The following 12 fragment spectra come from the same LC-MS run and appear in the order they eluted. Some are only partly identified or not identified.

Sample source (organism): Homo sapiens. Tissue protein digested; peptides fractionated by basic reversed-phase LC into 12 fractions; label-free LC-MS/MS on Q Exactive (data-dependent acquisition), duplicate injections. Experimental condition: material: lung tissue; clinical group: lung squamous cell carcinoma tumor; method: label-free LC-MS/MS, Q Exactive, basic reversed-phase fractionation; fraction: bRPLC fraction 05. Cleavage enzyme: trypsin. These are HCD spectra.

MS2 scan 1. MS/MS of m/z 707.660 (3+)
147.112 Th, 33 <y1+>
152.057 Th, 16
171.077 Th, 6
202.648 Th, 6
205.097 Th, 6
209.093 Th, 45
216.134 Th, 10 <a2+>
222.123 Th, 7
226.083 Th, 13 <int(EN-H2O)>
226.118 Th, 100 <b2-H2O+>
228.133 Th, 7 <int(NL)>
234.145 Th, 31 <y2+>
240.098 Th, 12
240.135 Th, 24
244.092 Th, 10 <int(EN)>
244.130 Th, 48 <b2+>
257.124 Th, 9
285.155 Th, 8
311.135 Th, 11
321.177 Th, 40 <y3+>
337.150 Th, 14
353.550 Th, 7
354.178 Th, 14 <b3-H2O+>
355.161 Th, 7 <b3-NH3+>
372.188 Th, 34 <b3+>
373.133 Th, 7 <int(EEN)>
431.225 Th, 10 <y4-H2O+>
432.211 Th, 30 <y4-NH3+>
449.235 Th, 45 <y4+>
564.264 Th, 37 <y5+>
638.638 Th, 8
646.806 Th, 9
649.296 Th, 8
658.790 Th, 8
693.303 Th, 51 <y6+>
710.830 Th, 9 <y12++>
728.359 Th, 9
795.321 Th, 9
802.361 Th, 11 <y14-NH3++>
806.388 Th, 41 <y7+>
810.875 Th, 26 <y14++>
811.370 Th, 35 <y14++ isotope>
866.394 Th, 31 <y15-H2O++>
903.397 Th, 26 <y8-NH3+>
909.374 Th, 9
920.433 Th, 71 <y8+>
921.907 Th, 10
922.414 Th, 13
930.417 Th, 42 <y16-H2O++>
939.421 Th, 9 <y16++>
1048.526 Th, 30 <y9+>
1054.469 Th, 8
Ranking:
  DKQQ[Deamidated]AEENEKNLEDQSSK (prob. 0.45)
  DKQQAEEN[Deamidated]EKNLEDQSSK (prob. 0.30)
  DKQQAEENEKNLEDQSSK at M+1 (prob. 0.25)

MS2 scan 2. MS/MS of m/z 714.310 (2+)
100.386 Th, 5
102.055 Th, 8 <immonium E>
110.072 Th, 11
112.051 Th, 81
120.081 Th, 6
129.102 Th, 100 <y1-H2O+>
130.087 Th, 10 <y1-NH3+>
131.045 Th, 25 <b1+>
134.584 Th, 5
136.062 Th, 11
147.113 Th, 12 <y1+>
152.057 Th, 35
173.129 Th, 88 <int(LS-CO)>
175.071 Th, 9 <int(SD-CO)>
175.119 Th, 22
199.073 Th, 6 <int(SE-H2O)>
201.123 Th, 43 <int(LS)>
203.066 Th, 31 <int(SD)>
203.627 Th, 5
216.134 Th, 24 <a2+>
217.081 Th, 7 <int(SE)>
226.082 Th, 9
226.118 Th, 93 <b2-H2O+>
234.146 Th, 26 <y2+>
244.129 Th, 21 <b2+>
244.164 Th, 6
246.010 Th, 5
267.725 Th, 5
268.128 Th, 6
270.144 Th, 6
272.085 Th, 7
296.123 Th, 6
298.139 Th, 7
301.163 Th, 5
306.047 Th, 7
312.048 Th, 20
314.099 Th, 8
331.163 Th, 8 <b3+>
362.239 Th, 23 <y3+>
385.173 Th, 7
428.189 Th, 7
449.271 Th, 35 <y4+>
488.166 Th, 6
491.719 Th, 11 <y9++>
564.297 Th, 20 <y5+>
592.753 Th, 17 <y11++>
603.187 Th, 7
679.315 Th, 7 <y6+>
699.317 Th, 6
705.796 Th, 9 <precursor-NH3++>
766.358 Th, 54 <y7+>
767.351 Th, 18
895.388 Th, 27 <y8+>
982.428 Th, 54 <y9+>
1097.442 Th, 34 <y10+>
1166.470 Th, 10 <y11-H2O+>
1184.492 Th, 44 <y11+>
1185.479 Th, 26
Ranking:
  [Carbamyl]-SLSDSESDDSKSK (prob. 0.99)
Mods: carbamylation on the N-terminus

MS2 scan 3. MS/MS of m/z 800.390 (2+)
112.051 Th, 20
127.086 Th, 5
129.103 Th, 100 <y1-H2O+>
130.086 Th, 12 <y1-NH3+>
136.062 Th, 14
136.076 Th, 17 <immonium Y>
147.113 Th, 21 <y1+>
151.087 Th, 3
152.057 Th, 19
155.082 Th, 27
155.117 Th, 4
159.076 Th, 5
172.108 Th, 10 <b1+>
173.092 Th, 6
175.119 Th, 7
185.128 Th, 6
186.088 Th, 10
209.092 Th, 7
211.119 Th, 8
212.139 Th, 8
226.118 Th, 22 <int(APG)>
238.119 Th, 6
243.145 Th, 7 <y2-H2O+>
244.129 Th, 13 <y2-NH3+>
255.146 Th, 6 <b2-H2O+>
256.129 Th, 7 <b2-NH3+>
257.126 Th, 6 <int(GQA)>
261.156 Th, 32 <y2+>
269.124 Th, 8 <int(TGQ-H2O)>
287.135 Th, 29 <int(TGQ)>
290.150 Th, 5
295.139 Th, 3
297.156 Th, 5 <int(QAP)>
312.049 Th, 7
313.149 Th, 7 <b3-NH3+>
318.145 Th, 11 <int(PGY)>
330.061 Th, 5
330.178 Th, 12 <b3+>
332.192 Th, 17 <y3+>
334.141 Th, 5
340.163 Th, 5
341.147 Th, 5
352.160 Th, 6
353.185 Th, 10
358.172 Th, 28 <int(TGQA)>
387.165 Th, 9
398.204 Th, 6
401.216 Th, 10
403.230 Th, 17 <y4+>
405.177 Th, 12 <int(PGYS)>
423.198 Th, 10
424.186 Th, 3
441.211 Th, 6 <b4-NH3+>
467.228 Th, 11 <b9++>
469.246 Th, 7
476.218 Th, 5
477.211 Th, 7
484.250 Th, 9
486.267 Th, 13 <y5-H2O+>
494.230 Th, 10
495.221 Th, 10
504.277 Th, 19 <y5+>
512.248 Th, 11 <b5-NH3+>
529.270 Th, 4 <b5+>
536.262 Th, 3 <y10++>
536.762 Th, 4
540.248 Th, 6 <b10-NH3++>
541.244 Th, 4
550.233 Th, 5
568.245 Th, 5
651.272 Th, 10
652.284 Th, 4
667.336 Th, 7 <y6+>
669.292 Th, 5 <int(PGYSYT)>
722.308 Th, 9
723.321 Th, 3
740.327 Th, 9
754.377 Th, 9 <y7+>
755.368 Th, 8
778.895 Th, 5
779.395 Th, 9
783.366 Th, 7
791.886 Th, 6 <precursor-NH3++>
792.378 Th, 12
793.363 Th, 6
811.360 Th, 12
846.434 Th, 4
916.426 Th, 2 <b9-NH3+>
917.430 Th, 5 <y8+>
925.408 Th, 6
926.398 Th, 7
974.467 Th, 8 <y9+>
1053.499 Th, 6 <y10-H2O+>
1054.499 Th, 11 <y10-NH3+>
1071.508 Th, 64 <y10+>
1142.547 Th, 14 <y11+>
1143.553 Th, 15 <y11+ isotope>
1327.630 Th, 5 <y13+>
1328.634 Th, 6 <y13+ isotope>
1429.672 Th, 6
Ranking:
  [Carbamyl]-KTGQAPGYSYTAANK (prob. 0.99)
Mods: carbamylation on the N-terminus

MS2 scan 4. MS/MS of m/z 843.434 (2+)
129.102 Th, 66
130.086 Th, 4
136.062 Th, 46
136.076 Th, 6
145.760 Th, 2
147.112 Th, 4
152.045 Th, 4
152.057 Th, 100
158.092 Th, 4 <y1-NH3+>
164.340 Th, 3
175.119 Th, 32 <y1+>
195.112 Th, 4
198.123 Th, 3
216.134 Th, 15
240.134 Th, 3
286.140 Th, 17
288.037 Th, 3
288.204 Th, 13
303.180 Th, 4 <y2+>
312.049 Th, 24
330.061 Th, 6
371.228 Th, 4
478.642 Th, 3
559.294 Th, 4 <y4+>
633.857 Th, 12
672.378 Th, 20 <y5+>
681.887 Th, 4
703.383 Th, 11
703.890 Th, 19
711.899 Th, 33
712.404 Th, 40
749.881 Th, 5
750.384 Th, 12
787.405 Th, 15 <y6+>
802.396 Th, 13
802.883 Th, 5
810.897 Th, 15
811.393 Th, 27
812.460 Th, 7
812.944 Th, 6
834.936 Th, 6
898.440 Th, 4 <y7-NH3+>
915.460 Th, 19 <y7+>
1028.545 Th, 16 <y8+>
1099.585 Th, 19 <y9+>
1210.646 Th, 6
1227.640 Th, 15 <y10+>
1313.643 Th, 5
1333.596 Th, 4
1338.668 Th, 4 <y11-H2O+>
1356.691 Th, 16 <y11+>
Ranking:
  [Carbamyl]-ASKEQALQDLQQQR (prob. 0.99)
Mods: carbamylation on the N-terminus

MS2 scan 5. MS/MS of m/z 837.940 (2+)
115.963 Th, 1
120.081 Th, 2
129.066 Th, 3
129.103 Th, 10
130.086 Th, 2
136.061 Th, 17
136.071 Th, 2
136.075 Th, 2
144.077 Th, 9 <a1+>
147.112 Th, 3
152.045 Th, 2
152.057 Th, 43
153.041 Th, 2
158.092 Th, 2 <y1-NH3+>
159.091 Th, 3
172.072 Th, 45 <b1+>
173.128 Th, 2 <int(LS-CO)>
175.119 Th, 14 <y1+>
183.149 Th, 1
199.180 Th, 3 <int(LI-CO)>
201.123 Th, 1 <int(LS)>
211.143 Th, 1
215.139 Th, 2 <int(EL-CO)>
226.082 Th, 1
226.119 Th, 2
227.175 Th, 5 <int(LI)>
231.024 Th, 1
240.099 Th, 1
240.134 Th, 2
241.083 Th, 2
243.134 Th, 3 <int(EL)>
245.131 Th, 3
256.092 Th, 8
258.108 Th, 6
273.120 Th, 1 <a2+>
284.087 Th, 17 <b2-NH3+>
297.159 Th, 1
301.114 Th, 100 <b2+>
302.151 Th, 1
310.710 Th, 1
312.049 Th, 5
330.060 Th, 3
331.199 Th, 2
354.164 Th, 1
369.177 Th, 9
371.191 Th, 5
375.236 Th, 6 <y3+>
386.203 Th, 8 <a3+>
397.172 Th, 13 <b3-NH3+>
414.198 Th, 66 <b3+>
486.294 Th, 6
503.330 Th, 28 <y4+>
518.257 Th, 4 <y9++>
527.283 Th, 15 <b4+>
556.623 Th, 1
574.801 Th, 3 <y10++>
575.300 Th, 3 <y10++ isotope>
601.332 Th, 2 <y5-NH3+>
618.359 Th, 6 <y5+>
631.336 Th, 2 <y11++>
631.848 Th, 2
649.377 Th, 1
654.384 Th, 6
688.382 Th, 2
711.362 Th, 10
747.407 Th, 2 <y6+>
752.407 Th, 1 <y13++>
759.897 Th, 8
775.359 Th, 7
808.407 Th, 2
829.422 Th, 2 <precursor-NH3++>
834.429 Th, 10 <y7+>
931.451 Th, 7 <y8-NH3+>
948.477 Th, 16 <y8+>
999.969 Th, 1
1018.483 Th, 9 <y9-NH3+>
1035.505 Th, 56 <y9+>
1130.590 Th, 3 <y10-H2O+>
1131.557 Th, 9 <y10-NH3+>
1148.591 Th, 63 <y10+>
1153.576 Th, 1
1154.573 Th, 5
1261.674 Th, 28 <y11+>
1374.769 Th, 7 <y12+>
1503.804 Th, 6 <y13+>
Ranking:
  [Carbamyl]-QELILSNSEDKSIR (prob. 0.99)
Mods: carbamylation on the N-terminus

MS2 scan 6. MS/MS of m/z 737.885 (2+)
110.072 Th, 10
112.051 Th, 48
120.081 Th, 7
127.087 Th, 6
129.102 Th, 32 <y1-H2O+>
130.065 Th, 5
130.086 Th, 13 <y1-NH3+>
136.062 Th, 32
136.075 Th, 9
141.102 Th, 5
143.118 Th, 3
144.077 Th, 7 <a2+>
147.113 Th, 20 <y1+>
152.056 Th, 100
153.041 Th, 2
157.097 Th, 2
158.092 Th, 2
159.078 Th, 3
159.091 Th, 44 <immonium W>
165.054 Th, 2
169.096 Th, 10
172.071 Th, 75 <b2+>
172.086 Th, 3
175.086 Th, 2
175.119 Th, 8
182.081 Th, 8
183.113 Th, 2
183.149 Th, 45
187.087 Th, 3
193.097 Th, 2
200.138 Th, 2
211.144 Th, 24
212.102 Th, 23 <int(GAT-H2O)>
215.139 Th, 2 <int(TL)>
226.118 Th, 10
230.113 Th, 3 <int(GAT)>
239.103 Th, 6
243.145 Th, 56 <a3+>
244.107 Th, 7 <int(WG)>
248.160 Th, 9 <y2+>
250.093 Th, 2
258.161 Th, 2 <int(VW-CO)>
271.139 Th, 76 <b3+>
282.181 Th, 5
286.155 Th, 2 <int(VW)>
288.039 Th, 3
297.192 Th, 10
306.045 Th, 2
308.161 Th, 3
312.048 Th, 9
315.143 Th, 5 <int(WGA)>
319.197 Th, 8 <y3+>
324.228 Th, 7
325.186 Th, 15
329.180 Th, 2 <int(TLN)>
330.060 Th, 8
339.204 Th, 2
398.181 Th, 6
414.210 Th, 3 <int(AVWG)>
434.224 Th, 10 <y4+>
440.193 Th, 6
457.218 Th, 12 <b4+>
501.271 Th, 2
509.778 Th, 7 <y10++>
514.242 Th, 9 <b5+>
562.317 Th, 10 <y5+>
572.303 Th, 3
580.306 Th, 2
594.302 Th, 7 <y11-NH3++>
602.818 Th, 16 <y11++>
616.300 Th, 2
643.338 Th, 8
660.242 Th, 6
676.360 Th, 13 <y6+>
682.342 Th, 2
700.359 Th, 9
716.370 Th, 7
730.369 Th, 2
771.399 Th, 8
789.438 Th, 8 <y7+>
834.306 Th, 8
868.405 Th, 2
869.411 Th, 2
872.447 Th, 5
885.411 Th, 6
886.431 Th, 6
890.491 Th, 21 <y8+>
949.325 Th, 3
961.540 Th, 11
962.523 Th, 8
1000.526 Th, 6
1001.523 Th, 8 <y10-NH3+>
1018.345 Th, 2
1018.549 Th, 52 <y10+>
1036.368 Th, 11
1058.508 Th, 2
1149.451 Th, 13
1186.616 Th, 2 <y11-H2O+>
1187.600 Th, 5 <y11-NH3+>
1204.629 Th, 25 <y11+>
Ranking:
  [Carbamyl]-GAVWGATLNKDATK (prob. 0.99)
Mods: carbamylation on the N-terminus

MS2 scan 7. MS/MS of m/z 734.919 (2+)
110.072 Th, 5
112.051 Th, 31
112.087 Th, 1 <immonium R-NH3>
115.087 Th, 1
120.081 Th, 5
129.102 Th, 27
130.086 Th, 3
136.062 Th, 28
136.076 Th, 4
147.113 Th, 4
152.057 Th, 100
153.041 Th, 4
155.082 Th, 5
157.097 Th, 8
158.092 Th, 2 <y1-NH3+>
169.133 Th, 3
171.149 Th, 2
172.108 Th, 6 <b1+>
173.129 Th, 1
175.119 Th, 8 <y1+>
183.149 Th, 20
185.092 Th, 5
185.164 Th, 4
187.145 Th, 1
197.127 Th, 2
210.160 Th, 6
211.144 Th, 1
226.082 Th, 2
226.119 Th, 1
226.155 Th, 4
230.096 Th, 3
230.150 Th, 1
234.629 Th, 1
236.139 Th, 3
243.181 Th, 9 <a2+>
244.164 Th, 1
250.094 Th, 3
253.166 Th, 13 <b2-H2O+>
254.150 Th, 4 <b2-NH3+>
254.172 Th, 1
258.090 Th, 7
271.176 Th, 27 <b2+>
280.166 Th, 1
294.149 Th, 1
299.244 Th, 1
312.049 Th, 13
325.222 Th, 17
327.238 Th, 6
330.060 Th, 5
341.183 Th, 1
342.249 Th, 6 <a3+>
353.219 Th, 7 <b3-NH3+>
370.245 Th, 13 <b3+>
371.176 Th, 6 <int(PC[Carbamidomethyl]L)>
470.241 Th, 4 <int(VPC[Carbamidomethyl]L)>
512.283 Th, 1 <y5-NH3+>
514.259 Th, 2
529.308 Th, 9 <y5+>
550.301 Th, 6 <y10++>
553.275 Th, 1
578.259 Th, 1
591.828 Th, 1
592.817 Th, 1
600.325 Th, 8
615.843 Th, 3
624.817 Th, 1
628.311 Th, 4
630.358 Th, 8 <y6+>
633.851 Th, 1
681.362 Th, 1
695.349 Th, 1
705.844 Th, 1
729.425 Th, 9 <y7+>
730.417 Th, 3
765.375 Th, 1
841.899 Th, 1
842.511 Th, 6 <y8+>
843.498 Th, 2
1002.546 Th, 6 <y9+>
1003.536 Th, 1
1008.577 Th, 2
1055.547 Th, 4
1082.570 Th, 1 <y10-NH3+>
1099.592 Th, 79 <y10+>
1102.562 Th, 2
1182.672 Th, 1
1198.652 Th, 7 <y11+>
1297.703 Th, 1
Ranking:
  [Carbamyl]-KVVPC[Carbamidomethyl]LVTPVTGR (prob. 0.99)
Mods: carbamylation on the N-terminus and carbamidomethylation on C5

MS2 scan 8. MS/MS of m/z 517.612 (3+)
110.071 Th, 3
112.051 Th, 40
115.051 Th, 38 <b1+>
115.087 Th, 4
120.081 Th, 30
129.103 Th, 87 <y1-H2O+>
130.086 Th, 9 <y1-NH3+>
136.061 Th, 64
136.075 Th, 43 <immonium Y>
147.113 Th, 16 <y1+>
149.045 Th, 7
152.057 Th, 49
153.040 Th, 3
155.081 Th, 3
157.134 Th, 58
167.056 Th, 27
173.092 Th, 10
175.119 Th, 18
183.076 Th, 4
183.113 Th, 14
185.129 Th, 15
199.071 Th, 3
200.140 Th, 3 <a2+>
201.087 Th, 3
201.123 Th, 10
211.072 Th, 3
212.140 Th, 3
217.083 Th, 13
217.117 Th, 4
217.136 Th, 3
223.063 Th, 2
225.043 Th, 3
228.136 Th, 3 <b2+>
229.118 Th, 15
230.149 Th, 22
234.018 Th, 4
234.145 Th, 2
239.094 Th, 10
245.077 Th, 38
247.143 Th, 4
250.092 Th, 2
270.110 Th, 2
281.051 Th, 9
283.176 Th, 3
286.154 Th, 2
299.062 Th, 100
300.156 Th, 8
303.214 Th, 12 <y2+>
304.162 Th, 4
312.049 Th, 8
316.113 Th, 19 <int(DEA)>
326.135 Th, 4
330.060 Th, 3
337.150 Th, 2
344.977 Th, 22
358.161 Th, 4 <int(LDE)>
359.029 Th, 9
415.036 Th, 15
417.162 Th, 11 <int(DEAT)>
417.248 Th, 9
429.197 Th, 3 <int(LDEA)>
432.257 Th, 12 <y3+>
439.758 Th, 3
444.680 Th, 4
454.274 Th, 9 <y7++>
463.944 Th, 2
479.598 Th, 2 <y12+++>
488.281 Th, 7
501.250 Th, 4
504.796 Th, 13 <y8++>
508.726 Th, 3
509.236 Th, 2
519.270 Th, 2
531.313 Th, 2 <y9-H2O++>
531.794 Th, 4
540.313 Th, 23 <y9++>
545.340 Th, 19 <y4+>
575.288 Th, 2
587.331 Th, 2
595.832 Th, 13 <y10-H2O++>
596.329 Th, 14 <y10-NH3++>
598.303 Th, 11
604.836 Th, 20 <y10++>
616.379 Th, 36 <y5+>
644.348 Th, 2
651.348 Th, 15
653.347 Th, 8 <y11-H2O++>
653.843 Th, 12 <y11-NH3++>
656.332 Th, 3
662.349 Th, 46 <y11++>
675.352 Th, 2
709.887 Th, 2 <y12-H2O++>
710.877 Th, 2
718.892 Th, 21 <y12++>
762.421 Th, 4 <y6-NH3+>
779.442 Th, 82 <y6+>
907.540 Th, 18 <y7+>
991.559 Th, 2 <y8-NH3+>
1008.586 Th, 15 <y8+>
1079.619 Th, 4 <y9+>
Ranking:
  [Carbamyl]-ALDEATKYALERK (prob. 0.99)
Mods: carbamylation on the N-terminus

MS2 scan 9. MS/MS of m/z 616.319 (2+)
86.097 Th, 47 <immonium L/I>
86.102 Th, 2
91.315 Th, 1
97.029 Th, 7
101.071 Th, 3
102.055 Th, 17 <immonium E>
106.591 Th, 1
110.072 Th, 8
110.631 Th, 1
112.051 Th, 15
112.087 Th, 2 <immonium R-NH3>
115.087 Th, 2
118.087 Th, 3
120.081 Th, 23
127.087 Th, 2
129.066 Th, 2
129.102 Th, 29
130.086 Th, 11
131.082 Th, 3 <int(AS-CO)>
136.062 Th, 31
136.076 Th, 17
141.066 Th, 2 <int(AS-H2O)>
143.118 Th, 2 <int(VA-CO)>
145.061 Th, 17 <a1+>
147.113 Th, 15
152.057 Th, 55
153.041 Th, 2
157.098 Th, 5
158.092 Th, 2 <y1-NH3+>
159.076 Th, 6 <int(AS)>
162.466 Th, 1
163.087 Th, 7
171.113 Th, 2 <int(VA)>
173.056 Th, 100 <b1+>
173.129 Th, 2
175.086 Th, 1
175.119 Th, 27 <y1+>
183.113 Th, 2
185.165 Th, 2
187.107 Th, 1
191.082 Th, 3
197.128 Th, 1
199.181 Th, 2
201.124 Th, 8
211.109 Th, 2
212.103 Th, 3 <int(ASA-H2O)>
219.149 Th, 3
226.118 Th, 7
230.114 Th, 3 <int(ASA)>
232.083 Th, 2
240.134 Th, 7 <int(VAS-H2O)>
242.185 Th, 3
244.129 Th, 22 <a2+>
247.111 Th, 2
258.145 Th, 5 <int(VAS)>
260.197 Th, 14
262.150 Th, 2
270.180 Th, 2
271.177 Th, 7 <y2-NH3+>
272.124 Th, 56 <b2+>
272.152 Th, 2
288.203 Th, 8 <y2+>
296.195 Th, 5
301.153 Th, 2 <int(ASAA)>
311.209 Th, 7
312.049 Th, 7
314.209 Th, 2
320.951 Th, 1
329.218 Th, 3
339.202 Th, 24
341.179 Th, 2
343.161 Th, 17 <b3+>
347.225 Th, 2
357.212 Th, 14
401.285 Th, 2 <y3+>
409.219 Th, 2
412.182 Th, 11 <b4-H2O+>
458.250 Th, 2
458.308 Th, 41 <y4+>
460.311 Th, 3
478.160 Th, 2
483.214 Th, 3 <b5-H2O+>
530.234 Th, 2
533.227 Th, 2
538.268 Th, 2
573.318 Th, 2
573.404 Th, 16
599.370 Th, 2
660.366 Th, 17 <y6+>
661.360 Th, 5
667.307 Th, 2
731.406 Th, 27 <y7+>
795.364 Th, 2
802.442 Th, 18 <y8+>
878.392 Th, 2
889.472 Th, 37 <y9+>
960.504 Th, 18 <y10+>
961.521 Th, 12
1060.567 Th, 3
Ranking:
  [Carbamyl]-EVASAASDGLLR (prob. 0.99)
Mods: carbamylation on the N-terminus

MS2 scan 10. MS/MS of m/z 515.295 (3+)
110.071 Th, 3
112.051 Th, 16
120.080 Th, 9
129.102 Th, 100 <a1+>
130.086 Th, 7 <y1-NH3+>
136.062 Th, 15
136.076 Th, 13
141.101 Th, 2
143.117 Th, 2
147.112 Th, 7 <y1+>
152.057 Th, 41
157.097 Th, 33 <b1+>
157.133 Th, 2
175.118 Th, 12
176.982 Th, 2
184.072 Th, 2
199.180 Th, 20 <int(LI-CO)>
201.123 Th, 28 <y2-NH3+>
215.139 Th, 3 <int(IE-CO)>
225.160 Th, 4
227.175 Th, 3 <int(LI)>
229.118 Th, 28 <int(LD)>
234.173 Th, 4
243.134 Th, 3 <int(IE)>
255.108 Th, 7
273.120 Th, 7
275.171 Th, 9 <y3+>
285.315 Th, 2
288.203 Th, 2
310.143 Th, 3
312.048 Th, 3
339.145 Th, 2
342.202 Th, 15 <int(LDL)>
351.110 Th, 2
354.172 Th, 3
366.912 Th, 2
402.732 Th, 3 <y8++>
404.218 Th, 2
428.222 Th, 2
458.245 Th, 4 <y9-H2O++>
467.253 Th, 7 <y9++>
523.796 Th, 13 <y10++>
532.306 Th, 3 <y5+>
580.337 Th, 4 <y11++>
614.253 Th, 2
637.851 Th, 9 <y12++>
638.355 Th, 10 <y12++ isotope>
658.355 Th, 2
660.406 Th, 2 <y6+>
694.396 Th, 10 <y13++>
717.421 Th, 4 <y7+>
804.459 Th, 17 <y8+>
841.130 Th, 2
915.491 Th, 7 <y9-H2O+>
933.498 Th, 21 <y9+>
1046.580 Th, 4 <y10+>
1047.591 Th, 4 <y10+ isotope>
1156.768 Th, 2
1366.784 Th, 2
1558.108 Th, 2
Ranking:
  [Carbamyl]-ILDLIESGKKEGAK (prob. 0.99)
Mods: carbamylation on the N-terminus

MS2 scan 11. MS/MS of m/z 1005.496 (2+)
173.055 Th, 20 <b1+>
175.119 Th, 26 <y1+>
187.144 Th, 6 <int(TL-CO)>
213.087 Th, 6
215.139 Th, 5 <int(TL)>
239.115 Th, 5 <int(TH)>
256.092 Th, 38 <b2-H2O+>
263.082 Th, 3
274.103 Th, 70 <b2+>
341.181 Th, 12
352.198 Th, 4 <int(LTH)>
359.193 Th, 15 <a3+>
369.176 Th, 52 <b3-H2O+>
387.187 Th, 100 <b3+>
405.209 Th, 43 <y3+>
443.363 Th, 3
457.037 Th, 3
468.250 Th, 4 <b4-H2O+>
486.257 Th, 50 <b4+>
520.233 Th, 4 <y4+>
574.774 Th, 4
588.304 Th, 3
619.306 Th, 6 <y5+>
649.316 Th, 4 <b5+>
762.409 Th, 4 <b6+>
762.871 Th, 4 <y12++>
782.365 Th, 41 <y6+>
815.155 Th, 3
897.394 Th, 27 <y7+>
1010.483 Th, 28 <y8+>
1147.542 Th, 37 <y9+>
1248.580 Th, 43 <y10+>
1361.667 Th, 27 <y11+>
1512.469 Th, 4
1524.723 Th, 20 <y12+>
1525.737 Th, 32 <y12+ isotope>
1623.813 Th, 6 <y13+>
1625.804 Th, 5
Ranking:
  [Carbamyl]-ETLVYLTHLDYVDTER (prob. 0.99)
Mods: carbamylation on the N-terminus

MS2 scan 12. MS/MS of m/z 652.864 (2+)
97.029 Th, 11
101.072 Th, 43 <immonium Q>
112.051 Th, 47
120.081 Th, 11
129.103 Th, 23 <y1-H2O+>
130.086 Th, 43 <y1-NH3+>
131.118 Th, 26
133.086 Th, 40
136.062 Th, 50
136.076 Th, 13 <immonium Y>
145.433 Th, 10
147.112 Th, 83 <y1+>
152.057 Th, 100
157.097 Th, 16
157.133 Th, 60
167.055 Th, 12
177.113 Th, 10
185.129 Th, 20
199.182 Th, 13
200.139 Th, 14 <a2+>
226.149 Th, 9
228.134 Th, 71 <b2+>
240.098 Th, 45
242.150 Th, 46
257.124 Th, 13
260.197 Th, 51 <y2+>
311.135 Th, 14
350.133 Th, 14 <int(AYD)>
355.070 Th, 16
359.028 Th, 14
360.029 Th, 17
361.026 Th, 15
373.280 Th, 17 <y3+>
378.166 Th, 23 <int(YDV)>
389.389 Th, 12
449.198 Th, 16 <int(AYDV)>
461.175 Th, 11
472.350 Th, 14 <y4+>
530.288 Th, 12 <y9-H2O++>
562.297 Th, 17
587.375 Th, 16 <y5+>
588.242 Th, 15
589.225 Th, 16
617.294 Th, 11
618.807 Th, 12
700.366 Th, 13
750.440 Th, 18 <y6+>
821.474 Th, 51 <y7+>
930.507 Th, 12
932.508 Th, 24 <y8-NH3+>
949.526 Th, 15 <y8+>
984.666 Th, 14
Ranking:
  [Carbamyl]-ALQQAYDVLIK (prob. 0.99)
Mods: carbamylation on the N-terminus